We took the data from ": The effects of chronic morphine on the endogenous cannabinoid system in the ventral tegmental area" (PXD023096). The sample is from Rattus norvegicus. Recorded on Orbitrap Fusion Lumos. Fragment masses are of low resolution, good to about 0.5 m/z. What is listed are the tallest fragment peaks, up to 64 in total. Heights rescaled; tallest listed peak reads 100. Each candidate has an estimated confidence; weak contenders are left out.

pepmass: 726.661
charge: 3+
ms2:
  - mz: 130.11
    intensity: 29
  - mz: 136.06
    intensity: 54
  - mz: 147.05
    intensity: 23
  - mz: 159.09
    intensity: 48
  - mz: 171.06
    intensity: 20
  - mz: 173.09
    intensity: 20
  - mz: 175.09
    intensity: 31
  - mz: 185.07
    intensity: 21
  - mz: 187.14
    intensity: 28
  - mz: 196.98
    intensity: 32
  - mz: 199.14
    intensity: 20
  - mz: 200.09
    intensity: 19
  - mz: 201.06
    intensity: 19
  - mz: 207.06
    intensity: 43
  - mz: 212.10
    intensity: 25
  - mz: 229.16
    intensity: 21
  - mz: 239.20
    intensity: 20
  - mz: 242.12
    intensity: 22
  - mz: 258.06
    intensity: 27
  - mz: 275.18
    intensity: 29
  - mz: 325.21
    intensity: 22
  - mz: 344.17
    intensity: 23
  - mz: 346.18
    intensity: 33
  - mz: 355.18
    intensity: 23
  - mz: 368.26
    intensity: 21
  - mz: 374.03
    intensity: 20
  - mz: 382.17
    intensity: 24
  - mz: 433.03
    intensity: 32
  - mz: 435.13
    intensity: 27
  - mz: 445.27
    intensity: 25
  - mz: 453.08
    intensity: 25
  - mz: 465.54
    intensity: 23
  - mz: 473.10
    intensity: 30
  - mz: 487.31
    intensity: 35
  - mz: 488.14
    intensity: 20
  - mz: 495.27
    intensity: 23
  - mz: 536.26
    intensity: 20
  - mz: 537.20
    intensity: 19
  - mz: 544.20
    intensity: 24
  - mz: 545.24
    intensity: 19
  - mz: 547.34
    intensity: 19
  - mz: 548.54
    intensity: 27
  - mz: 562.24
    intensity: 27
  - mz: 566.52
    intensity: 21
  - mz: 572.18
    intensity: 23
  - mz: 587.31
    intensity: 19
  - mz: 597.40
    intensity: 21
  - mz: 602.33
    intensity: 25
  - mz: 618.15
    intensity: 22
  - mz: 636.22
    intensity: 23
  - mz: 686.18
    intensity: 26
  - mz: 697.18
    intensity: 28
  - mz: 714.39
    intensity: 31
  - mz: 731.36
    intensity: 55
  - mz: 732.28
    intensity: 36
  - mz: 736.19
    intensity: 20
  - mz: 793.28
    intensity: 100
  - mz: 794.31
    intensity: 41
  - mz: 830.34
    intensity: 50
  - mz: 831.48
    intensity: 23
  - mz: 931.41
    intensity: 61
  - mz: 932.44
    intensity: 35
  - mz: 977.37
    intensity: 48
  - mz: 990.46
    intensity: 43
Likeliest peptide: S(ph)FCSMAGPNLIAIGSSESAQK
Probability correct: 75%
Other candidates: SFCS(ph)MAGPNLIAIGSSESAQK (20%)
The fragments leave the site open.
Taxon: Rattus norvegicus
Labelled peaks for the leading candidate: y1 = 147.05, y2-NH3 = 258.06, y2 = 275.18, y6++ = 325.21, y3 = 346.18, y4 = 433.03, y5-H2O = 544.20, y5 = 562.24, y12++ = 602.33, b5-H2O = 618.15, y8 = 793.28, y8 iso1 = 794.31, y10 = 977.37